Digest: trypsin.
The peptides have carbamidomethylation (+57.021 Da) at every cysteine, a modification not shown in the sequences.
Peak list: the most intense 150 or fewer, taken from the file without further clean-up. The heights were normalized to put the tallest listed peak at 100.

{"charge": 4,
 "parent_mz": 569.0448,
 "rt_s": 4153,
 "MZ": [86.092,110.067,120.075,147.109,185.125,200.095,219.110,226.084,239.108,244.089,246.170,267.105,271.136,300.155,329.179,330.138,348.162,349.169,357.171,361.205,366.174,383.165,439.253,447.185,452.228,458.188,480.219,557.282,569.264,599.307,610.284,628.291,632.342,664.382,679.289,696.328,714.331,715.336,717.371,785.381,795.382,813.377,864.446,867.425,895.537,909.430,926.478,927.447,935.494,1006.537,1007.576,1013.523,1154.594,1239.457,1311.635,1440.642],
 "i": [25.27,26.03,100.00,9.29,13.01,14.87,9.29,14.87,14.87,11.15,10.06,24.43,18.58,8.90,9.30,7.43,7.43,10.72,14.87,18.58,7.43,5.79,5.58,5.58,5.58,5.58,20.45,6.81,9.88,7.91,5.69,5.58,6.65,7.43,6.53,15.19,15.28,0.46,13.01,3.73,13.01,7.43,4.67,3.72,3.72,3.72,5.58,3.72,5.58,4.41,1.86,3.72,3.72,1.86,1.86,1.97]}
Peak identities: 147.11 y1 +K, 361.21 y3 +DV, 717.37 y7, 864.45 y8 +F, 935.49 y9 +A, 1006.54 y10 +A, 267.11 b2 +HE, 366.17 b3 +V, 480.22 b4 +N, 714.33 b6 +FS, 813.38 b7 +V, 1154.59 b11, 348.16 b3-H2O, 610.28 b5-NH3, 696.33 b6-H2O, 795.38 b7-H2O, 867.43 b8-NH3, 110.07 a1, 239.11 a2, 452.23 a4, 785.38 a7, 244.09 int(GDA), 271.14 int(AQA), 300.16 int(DAI), 357.17 int(GDAI), 715.34 b6 13C
Call: HEVNFSVAQAALAAFGDAIDVK
Match probability: 99%
Molecular formula: C102H157N27O32
Share of listed intensity explained: 47%
Bonds covered: 12 of 21
Precursor neutral mass: 2272.150 Da